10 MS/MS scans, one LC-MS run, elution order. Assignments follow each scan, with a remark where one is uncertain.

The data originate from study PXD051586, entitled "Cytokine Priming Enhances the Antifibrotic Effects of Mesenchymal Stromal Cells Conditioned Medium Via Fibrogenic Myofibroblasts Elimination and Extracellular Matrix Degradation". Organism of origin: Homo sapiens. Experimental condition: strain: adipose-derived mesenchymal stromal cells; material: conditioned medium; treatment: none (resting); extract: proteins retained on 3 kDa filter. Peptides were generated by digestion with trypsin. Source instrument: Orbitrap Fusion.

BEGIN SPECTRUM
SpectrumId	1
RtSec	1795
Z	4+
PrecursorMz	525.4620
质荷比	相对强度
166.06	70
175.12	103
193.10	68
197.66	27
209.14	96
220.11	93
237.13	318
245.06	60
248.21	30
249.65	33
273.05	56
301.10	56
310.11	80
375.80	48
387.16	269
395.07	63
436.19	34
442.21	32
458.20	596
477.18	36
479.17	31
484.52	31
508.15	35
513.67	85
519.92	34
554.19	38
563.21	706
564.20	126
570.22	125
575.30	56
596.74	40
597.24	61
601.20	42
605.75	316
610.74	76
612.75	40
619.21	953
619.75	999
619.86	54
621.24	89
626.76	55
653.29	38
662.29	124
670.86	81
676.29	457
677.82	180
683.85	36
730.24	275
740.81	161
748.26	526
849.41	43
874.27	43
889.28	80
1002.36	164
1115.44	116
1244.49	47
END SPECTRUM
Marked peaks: 175.12 y1 +R, 387.16 y3 +D(-h2o)D, 458.20 y4 +A, 619.21 y5 +C(cm), 310.11 y5^2+, 748.26 y6 +E, 237.13 b2 +VH, 477.18 b7^2+, 563.21 b9^2+ +GD, 375.80 b9^3+, 619.75 b10^2+ +L, 676.29 b11^2+ +L, 740.81 b12^2+ +E, 601.20 y5-18, 301.10 y5-18^2+, 730.24 y6-18, 610.74 b10-18^2+, 209.14 a2
Top hit: VHKEC(cm)C(cm)HGDLLEC(cm)AD(-h2o)DR
Probability: 0.45
Other candidates: VHKEC(cm)C(cm)HGDLLEC(cm)ADD(-h2o)R, 0.45

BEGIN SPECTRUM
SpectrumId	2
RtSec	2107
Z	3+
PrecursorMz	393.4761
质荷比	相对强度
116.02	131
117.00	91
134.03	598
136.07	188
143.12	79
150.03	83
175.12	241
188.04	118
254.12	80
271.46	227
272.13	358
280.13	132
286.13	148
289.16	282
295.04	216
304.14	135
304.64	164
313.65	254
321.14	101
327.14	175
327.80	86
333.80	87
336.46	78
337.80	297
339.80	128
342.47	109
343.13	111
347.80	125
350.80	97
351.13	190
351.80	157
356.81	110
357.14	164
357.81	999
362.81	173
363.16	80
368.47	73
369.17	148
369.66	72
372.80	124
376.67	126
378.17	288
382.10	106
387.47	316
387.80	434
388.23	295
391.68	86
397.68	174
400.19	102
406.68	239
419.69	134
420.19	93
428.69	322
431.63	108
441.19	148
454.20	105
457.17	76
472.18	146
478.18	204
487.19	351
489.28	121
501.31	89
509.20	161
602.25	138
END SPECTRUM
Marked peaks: 175.12 y1 +R, 289.16 y2 +N, 388.23 y3 +V, 501.31 y4 +L, 378.17 y6^2+ +E(ca)S, 428.69 y7^2+ +T, 286.13 y7^3+, 509.20 y8^2+ +C(cm), 339.80 y8^3+, 272.13 y2-17, 369.17 y6-18^2+, 369.66 y6-17^2+, 419.69 y7-18^2+, 420.19 y7-17^2+, 134.03 a1, 295.04 a2, 387.47 parent-18^3+, 387.80 parent-17^3+
Top hit: C(cm)C(cm)TESLVNR with a calcium ion in place of two protons (+37.947 Da); the site is not settled
Probability: 0.90
Other candidates: none

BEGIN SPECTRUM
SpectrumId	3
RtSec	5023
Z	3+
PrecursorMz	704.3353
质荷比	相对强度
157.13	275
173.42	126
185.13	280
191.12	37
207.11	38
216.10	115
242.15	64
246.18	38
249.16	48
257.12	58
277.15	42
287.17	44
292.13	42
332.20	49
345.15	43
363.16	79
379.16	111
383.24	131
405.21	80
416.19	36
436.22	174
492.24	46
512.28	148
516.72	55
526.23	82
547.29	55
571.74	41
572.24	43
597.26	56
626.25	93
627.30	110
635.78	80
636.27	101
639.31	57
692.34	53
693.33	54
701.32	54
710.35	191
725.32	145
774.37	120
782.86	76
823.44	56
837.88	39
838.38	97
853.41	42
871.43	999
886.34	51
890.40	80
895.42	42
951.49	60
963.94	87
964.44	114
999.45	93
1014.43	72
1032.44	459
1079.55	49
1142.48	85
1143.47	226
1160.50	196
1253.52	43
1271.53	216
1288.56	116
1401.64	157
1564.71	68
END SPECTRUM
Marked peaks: 246.18 y2 +VK, 383.24 y3 +H, 512.28 y4 +E, 774.37 y6 +FD, 871.43 y7 +P, 436.22 y7^2+, 1032.44 y8 +C(cm), 516.72 y8^2+, 1160.50 y9 +Q, 1288.56 y10 +Q, 1401.64 y11 +L, 701.32 y11^2+, 1564.71 y12 +Y, 782.86 y12^2+, 890.40 y14^2+ +SQ, 963.94 y15^2+ +F, 999.45 y16^2+ +A, 185.13 b2 +IA, 332.20 b3 +F, 547.29 b5 +SQ, 710.35 b6 +Y, 823.44 b7 +L, 951.49 b8 +Q, 1079.55 b9 +Q, 853.41 y7-18, 1014.43 y8-18, 1142.48 y9-18, 1143.47 y9-17, 571.74 y9-18^2+, 572.24 y9-17^2+, 1271.53 y10-17, 635.78 y10-18^2+, 636.27 y10-17^2+, 837.88 y13-18^2+, 692.34 b6-18, 693.33 b6-17, 157.13 a2, 216.10 internal-SQ, 242.15 internal-LQ, 249.16 internal-YL-28, 257.12 internal-QQ, 277.15 internal-YL, 292.13 internal-QY, 345.15 internal-FSQ-18, 363.16 internal-FSQ, 379.16 internal-SQY, 405.21 internal-QYL, 492.24 internal-SQYL, 526.23 internal-FSQY, 626.25 internal-PFDEH, 725.32 internal-PFDEHV, 964.44 y15^2+ M+1
Top hit: IAFSQYLQQC(cm)PFDEHVK
Probability: 0.99
Other candidates: none
Modified residues: carboxymethylation on C10
Theoretical neutral mass: 2109.9830 Da
Precursor mass error: +0.5 ppm
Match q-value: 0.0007

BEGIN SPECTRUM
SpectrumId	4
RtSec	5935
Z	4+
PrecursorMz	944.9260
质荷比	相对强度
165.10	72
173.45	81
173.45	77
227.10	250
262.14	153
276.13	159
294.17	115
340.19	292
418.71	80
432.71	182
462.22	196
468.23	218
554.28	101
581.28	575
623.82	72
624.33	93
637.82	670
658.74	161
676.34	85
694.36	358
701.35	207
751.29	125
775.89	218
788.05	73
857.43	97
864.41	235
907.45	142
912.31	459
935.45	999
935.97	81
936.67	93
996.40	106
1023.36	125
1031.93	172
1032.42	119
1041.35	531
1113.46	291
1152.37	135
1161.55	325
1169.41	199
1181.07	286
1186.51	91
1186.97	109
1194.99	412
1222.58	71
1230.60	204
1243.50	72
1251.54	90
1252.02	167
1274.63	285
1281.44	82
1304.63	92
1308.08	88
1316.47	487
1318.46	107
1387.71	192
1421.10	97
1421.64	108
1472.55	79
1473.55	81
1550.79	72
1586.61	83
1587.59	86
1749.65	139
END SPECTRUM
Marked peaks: 262.14 y2 +DK, 462.22 y4 +AE, 751.29 y6 +C(cm)Q, 912.31 y7 +C(cm), 1041.35 y8 +E, 1169.41 y9 +Q, 1316.47 y10 +F, 658.74 y10^2+, 1472.55 y12 +GV, 1586.61 y13 +N, 996.40 y16^2+ +NKY, 1031.93 y17^2+ +A, 1113.46 y18^2+ +Y, 1194.99 y19^2+ +Y, 1251.54 y20^2+ +L, 1308.08 y21^2+ +L, 294.17 b2 +RH, 554.28 b4 +PY, 701.35 b5 +F, 864.41 b6 +Y, 432.71 b6^2+, 935.45 b7 +A, 468.23 b7^2+, 1161.55 b9 +PE, 581.28 b9^2+, 1274.63 b10 +L, 637.82 b10^2+, 1387.71 b11 +L, 694.36 b11^2+, 1550.79 b12 +Y, 775.89 b12^2+, 857.43 b13^2+ +Y, 676.34 b16^3+ +ANK, 1181.07 b19^2+ +YNG, 1230.60 b20^2+ +V, 1152.37 y9-17, 907.45 a7, 227.10 internal-PE, 276.13 internal-FQ, 340.19 internal-PEL, 1473.55 y12 M+1
Top hit: RHPYFYAPELLYYANKYNGVFQEC(cm)C(cm)QAEDK as its M+1 isotope
Probability: 0.99
Other candidates: none
Modified residues: carboxymethylation on C24 and carboxymethylation on C25
Theoretical neutral mass: 3774.6759 Da
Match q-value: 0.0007

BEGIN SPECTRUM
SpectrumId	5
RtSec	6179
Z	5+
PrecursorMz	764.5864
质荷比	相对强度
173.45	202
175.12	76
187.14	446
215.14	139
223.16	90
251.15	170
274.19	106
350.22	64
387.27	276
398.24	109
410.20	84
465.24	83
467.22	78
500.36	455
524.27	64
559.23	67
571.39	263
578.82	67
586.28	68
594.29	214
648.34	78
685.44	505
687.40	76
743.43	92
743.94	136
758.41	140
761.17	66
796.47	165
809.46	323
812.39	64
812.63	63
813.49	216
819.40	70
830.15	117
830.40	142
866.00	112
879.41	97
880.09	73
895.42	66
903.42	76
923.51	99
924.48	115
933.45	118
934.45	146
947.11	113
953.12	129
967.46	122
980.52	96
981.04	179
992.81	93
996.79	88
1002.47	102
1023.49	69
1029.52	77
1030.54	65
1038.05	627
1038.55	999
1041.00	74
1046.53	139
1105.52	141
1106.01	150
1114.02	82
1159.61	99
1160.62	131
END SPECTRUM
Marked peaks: 175.12 y1 +R, 274.19 y2 +V, 387.27 y3 +I, 500.36 y4 +L, 571.39 y5 +A, 685.44 y6 +N, 813.49 y7 +Q, 924.48 y23^3+, 251.15 b2 +HL, 350.22 b3 +V, 465.24 b4 +D, 594.29 b5 +E, 819.40 b7 +PQ, 410.20 b7^2+, 933.45 b8 +N, 467.22 b8^2+, 1046.53 b9 +L, 1159.61 b10 +I, 903.42 b15^2+, 967.46 b16^2+ +Q, 1041.00 b17^2+ +F, 1105.52 b18^2+ +E, 953.12 b24^3+, 796.47 y7-17, 223.16 a2, 934.45 b8 M+1, 1160.62 b10 M+1
Top hit: HLVDEPQNLIKQNC(cm)DQFEKLGEYGFQNALIVR as its M+2 isotope
Probability: 0.99
Other candidates: none
Modified residues: carboxymethylation on C14
Theoretical neutral mass: 3815.8941 Da
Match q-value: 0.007

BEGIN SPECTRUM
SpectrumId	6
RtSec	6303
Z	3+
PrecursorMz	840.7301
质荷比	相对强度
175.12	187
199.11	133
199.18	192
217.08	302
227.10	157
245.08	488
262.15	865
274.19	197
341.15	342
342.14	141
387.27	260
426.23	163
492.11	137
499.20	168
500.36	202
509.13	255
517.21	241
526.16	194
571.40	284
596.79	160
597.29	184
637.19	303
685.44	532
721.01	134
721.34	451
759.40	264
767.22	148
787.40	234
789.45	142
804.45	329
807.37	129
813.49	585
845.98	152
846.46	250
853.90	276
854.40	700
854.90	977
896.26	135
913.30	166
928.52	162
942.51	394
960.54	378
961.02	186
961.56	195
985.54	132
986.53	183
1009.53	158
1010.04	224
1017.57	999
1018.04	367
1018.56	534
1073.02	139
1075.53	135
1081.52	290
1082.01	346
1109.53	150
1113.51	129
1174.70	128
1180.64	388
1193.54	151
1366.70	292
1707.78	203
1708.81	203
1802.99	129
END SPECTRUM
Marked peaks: 175.12 y1 +R, 274.19 y2 +V, 387.27 y3 +I, 500.36 y4 +L, 571.40 y5 +A, 685.44 y6 +N, 813.49 y7 +Q, 1017.57 y9 +GF, 1180.64 y10 +Y, 1366.70 y12 +GE, 804.45 y14^2+ +KL, 942.51 y16^2+ +FE, 509.13 b4, 637.19 b5 +Q, 913.30 b7 +FE, 492.11 b4-17, 767.22 b6-17, 896.26 b7-17
Top hit: QNC(triox)DQFEKLGEYGFQNALIVR
Probability: 0.85
Other candidates: another sequence or form, 0.15
Modified residues: trioxidation on C3
Theoretical neutral mass: 2519.1751 Da
Precursor mass error: -2.6 ppm
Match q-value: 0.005

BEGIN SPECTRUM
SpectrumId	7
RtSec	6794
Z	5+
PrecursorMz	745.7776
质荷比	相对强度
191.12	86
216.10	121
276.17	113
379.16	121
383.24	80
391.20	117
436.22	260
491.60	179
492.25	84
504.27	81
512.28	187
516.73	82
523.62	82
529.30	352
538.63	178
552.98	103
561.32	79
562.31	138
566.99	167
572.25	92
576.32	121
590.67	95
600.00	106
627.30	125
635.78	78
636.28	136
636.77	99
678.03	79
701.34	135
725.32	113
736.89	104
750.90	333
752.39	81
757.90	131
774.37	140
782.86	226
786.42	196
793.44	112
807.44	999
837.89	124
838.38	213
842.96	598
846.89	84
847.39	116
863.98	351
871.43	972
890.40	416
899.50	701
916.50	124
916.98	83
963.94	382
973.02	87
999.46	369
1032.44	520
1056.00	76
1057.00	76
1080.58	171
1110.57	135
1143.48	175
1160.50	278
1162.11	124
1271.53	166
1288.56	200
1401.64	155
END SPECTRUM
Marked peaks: 383.24 y3 +HVK, 512.28 y4 +E, 627.30 y5 +D, 774.37 y6 +F, 871.43 y7 +P, 436.22 y7^2+, 1032.44 y8 +C(cm), 516.73 y8^2+, 1160.50 y9 +Q, 1288.56 y10 +Q, 1401.64 y11 +L, 782.86 y12^2+ +Y, 846.89 y13^2+ +Q, 890.40 y14^2+ +S, 963.94 y15^2+ +F, 999.46 y16^2+ +A, 1056.00 y17^2+ +I, 276.17 b2 +FK, 391.20 b3 +D, 504.27 b4 +L, 750.90 b13^2+, 807.44 b14^2+ +L, 538.63 b14^3+, 863.98 b15^2+ +I, 576.32 b15^3+, 899.50 b16^2+ +A, 600.00 b16^3+, 973.02 b17^2+ +F, 678.03 b18^3+ +S, 1080.58 b19^2+ +Q, 1162.11 b20^2+ +Y, 1143.48 y9-17, 572.25 y9-17^2+, 1271.53 y10-17, 635.78 y10-18^2+, 636.28 y10-17^2+, 837.89 y13-18^2+, 838.38 y13-17^2+, 216.10 internal-SQ, 379.16 internal-SQY, 725.32 internal-PFDEHV, 847.39 y13^2+ M+1
Top hit: FKDLGEEHFKGLVLIAFSQYLQQC(cm)PFDEHVK as its M+1 isotope
Probability: 0.99
Other candidates: none
Modified residues: carboxymethylation on C24
Theoretical neutral mass: 3722.8443 Da
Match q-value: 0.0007

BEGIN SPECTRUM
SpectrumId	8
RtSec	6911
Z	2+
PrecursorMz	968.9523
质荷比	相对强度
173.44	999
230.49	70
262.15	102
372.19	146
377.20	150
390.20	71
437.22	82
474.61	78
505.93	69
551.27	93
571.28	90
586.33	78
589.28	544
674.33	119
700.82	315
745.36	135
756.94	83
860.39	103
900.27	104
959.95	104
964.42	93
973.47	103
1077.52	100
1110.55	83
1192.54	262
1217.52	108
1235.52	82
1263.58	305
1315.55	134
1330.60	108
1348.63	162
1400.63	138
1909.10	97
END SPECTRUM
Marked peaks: 377.20 y3 +TEK, 589.28 y5 +PD, 964.42 y8 +C(cm)TL, 1077.52 y9 +I, 1192.54 y10 +D, 1263.58 y11 +A, 1400.63 y12 +H, 700.82 y12^2+, 390.20 b3 +LFT(fo), 674.33 b5 +FH, 745.36 b6 +A, 860.39 b7 +D, 973.47 b8 +I, 1235.52 b10 +C(cm)T, 1348.63 b11 +L, 372.19 b3-18, 1217.52 b10-18, 1330.60 b11-18, 959.95 parent-18^2+
Top hit: LFT(fo)FHADIC(cm)TLPDTEK
Probability: 0.55
Other candidates: (fo)-LFTFHADIC(cm)TLPDTEK, 0.30; another sequence or form, 0.15

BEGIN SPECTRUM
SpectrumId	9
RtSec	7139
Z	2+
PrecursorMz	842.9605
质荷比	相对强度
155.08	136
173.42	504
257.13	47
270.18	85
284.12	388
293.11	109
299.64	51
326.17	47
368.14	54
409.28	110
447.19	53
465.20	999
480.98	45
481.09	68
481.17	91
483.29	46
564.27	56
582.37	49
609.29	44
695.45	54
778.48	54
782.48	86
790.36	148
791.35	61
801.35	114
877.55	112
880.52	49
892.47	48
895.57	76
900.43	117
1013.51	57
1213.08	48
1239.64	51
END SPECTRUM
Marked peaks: 368.14 y3 +GEY, 465.20 y4 +P, 564.27 y5 +V, 790.36 y7 +PE, 695.45 b6, 782.48 b7 +S, 895.57 b8 +L, 293.11 y2-18, 447.19 y4-18, 877.55 b8-18, 155.08 internal-PG, 257.13 internal-QQ, 284.12 internal-PGE, 326.17 internal-PEV, 483.29 internal-LLQQ, 609.29 internal-PEVPGE
Top hit: LLLQQVSLPEVPGEY
Probability: 0.90
Other candidates: none
Modified residues: none
Theoretical neutral mass: 1683.9083 Da
Precursor mass error: -1.1 ppm
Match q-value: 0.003

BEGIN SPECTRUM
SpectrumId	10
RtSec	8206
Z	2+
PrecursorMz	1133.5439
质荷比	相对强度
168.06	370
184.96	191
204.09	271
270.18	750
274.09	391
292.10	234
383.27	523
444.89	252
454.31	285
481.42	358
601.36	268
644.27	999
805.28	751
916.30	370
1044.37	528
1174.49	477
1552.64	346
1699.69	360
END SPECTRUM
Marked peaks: 644.27 y5, 805.28 y6 +C(cm), 1174.49 y9 +LQQ, 1552.64 y12 +SQY, 1699.69 y13 +F, 270.18 b3 +GLV, 383.27 b4 +L, 916.30 y7-17, 1044.37 y8-17
Top hit: GLVLIAFSQYLQQC(cm)PFDEH
Probability: 0.90
Other candidates: none
Modified residues: carboxymethylation on C14
Theoretical neutral mass: 2265.0776 Da
Precursor mass error: -1.9 ppm
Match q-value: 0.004